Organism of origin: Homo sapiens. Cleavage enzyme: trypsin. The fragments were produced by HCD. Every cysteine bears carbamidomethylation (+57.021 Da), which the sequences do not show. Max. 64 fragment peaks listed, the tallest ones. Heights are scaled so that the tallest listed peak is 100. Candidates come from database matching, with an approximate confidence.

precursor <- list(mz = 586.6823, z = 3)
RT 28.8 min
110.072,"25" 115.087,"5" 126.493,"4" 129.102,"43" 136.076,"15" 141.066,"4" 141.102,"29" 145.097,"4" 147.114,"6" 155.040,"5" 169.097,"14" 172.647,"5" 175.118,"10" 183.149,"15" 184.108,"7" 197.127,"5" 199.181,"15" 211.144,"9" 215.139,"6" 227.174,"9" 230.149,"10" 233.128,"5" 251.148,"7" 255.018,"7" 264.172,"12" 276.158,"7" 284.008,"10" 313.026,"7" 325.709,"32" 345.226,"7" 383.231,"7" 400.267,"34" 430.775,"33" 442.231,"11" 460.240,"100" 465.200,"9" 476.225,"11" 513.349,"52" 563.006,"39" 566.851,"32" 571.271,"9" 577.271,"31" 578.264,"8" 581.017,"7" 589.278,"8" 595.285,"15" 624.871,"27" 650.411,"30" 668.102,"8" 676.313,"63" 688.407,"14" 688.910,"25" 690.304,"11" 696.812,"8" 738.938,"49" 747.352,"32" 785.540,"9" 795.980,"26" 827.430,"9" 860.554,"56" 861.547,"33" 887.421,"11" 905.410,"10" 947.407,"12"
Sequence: APLTKDSGKPLHIKPR (99%)
PTMs: none
Calculated monoisotopic mass: 1757.0312 Da
Bonds covered: 10 of 15
Taxon: Homo sapiens
Residues whose order the peaks leave open: K5-D6, S7-K9, P10-L11, K14-P15
Matched peaks: 110.072 Imm-H | 141.102 a2+ | 169.097 b2+ | 175.118 y1+ | 264.172 b3-H2O+ | 325.709 y5++ | 383.231 b4+ | 400.267 y3+ | 430.775 y7++ | 513.349 y4+ | 563.006 y15+++ | 566.851 y10++ | 581.017 p-NH3+++ | 650.411 y5+ | 688.407 y12++ | 738.938 y13++ | 860.554 y7+